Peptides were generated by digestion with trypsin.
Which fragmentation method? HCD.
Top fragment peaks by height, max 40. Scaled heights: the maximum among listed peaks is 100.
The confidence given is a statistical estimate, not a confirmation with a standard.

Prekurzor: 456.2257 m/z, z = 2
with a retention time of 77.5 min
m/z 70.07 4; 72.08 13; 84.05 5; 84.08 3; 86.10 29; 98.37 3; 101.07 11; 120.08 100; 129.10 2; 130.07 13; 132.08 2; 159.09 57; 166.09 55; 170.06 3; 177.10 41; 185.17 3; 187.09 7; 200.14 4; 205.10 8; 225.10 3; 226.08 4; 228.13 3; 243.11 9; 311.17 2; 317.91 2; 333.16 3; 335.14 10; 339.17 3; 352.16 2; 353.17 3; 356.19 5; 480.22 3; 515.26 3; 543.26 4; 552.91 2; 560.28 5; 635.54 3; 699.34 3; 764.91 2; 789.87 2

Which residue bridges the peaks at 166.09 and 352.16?
The gap is 186.07, which matches tryptophan (W), residue mass 186.08.

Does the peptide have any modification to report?
No, none.

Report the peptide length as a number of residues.
7 residues.

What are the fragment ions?
166.09 y1 +F, 352.16 y2 +W, 205.10 b2 +GF, 333.16 b3 +Q, 560.28 b5 +NL, 187.09 b2-H2O, 543.26 b5-NH3, 177.10 a2, 200.14 internal NL-CO, 228.13 internal NL, 243.11 internal QN, 356.19 internal QNL, 84.05 imm. Q-NH3, 86.10 imm. L/I, 101.07 imm. Q, 120.08 imm. F, 159.09 imm. W

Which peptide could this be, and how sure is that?
1. GFQNLWF | 85%

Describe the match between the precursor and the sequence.
Theoretical m/z 456.2241; mass error +3.4 ppm.

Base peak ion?
m/z: 120.08 | Ion: imm. F | Description: the immonium ion of phenylalanine

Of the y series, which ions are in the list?
y1 and y2.

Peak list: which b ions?
b2, b3 and b5.